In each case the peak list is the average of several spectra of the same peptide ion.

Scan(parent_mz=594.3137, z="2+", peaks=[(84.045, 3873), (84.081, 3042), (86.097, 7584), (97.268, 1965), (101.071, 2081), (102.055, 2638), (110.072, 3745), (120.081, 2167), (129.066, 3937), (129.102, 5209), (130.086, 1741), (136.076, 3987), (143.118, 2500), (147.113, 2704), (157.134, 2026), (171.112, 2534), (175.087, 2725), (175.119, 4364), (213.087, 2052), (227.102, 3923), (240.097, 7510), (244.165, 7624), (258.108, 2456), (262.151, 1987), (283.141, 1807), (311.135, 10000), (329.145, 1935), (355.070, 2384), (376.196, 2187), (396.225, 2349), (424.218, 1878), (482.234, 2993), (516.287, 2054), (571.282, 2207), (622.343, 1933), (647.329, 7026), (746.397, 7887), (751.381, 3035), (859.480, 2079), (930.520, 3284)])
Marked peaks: 175.119 y1+ +R | 516.287 y4+ +NVQ | 647.329 y5+ +M | 746.397 y6+ +V | 859.480 y7+ +I | 930.520 y8+ +A | 258.108 b2+ +EQ | 329.145 b3+ +A | 240.097 b2-H2O+ | 311.135 b3-H2O+ | 424.218 b4-H2O+ | 102.055 a1+ | 84.045 imm E-H2O | 86.097 imm L/I | 101.071 imm Q
Rank 1: EQAIVMNVQR - 99%
Modified residues: none | Chemical formula: C49H86N16O16S | Share of listed intensity explained: 48% | Protein match: Multidrug resistance protein MdtB (mdtB, P76398) | Organism: Escherichia coli

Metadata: Derived from Escherichia coli. The method of fragmentation was HCD.